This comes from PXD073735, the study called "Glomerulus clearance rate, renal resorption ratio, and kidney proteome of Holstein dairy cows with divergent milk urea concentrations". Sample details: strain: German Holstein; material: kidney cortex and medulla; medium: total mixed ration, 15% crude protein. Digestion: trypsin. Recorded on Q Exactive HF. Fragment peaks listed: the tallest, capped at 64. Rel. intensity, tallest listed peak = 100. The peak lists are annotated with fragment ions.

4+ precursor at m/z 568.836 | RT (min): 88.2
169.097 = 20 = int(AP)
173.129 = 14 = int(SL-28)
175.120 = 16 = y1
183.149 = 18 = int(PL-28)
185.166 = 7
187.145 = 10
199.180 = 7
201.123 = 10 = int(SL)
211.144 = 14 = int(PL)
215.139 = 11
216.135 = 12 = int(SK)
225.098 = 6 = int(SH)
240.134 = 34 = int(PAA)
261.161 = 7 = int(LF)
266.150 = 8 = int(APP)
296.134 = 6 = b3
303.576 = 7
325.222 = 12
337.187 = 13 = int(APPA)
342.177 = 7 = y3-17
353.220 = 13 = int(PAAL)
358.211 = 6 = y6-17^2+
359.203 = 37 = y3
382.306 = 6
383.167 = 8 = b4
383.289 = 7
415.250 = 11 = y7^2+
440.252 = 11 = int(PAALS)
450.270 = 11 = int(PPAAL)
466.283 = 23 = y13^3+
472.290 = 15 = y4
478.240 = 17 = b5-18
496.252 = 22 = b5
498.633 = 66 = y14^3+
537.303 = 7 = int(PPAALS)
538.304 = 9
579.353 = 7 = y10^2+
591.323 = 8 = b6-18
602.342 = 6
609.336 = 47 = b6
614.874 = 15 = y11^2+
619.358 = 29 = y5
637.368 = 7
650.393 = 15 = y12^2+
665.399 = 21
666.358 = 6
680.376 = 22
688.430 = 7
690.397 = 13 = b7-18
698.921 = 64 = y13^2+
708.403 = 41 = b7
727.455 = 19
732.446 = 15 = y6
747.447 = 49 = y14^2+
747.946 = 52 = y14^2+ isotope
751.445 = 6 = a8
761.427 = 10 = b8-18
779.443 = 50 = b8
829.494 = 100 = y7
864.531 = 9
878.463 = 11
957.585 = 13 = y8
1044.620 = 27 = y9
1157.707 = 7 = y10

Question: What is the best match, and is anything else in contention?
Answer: ASHSLLVAPPAALSKPLFIPSR - 99%

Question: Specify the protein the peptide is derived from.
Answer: Alanine--glyoxylate aminotransferase (AGXT, A7MBF1), residues 24 to 45.

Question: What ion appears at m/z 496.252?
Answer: The peak at m/z 496.252 belongs to b5, i.e. the first 5 residues (ASHSL), charge 1+.